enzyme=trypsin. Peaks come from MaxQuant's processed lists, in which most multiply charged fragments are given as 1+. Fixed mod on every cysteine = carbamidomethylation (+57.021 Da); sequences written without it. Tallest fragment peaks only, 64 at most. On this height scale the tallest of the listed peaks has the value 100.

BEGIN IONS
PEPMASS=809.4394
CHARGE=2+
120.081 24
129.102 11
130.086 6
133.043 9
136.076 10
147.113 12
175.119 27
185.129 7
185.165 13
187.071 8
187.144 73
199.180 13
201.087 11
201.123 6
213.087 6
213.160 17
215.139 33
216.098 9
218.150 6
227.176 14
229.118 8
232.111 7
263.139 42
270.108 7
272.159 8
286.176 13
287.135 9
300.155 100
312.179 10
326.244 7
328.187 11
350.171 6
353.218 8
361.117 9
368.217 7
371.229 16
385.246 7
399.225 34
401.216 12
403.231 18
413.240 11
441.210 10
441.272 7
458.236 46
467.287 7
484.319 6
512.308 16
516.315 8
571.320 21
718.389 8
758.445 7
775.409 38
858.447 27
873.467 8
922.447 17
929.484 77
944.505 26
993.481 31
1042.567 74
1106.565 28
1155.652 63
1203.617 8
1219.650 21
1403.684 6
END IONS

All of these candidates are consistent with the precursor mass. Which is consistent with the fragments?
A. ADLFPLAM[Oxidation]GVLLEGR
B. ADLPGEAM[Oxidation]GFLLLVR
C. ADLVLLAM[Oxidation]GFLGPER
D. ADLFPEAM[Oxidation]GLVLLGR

ADLVLLAM[Oxidation]GFLGPER, choice C. The b and y ions that match come to 3 for A, 3 for B, 14 for C and 3 for D.

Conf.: 99%
Fragment matches:
- 300.155: b3
- 929.484: y9-64
- 1042.567: y10-64
- 1155.652: y11-64
- 458.236: y4
- 775.409: y7
- 399.225: b4
- 993.481: y9
- 1106.565: y10
- 175.119: y1
- 858.447: y8-64
- 120.081: F immonium
- 1219.650: y11
- 571.320: y5
- 922.447: y8
- 371.229: a4
- 512.308: b5
- 401.216: y3
- 328.187: internal DLV
- 441.210: y4-17
- 287.135: y2-17
- 272.159: a3
- 187.071: b2
- 718.389: y6
- 441.272: internal DLVL
- 326.244: internal LVL